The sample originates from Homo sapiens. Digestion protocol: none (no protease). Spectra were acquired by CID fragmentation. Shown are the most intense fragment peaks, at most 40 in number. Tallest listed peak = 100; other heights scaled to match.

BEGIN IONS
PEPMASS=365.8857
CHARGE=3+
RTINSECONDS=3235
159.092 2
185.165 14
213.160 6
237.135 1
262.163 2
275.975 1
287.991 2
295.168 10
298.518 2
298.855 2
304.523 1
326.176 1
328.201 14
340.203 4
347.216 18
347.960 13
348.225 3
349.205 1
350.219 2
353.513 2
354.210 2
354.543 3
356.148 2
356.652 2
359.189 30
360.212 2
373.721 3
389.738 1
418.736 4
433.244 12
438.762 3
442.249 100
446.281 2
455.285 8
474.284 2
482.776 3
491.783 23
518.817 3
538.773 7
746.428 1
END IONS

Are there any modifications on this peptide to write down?
No, none to report.

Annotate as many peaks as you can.
y7^2 = 442.249, y8^2 = 491.783, a2 = 185.165, y7-H2O^2 = 433.244, y7^3 = 295.168, b2 = 213.160, y6^2 = 373.721, y8-H2O^2 = 482.776, immonium W = 159.092, b3 = 350.219, b8^2 = 446.281, precursor-NH3^3 = 360.212, y6 = 746.428, internal-VH = 237.135

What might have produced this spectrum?
IVHSVRAKW
Confidence: near certain